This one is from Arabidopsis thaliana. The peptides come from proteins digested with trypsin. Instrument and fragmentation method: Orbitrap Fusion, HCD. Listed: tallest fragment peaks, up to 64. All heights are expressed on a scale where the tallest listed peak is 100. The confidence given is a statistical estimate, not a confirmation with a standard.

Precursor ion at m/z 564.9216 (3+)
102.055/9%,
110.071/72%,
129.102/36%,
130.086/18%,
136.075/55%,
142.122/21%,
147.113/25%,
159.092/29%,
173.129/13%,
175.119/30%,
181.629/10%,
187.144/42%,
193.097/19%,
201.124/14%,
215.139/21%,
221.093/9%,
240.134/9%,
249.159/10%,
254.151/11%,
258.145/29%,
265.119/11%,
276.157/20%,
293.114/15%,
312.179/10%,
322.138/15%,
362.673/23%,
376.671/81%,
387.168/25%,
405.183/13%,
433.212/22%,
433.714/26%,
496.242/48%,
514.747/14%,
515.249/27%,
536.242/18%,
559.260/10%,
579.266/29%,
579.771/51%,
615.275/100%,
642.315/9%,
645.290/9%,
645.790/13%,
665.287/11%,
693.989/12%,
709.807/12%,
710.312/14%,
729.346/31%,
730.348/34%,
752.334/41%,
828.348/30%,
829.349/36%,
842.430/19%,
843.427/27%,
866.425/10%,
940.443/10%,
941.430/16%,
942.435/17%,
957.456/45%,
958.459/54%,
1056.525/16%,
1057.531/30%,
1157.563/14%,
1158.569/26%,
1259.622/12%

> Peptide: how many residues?
13 residues long.

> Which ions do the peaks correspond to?
102.055 [imm. E] | 110.071 [imm. H] | 129.102 [y1-H2O] | 130.086 [y1-NH3] | 136.075 [imm. Y] | 147.113 [y1] | 258.145 [y2-H2O] | 276.157 [y2] | 376.671 [b6(2+)] | 387.168 [b3] | 433.212 [b7(2+)] | 514.747 [b8(2+)] | 536.242 [y4] | 579.266 [b9(2+)] | 615.275 [b5] | 645.290 [y10-NH3(2+)] | 645.790 [y10-NH3(2+) iso1] | 665.287 [y5] | 752.334 [b6] | 828.348 [y6] | 941.430 [y7] | 942.435 [y7 iso1]

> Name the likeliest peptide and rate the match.
RDDLDHLYEMEEK
Confidence in the match: 0.99

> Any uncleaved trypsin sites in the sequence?
Yes, 1; the enzyme did not cut after R1.

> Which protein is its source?
DExH-box ATP-dependent RNA helicase DExH14 (BRR2C, Q9FNQ1), residues 1176 to 1188; the same sequence is also encoded elsewhere (other genes: 3).

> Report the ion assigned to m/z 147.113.
The ion y1 accounts for m/z 147.113: the last residue (K), charge 1+.

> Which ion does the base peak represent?
mz=615.275; ion=b5; description=the first 5 residues (RDDLD), charge 1+